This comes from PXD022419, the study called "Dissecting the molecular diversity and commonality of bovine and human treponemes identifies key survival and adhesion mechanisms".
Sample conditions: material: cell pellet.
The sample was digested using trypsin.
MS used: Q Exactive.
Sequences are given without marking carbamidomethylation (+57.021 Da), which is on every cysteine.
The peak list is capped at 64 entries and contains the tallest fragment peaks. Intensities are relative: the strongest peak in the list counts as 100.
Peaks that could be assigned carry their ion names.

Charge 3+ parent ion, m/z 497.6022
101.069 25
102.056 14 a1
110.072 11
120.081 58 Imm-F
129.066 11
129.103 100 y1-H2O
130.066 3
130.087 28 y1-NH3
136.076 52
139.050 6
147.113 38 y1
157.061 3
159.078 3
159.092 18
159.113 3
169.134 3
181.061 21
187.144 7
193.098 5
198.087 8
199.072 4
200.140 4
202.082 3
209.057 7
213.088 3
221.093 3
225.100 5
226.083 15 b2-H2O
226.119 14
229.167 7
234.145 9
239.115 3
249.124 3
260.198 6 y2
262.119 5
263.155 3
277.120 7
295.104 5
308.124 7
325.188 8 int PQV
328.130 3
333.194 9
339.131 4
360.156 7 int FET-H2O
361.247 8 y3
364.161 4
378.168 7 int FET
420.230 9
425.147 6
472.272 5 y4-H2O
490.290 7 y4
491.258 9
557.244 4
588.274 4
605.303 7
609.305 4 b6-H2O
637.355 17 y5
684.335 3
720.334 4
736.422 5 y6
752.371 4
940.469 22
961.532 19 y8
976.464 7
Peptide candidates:
1. ENSAKPQVFETIK, probability 99%
Formula: C66H107N17O22
Calculated mass: 1489.7777 Da
Mass error: +4.8 ppm
Observed mass: 1489.785 Da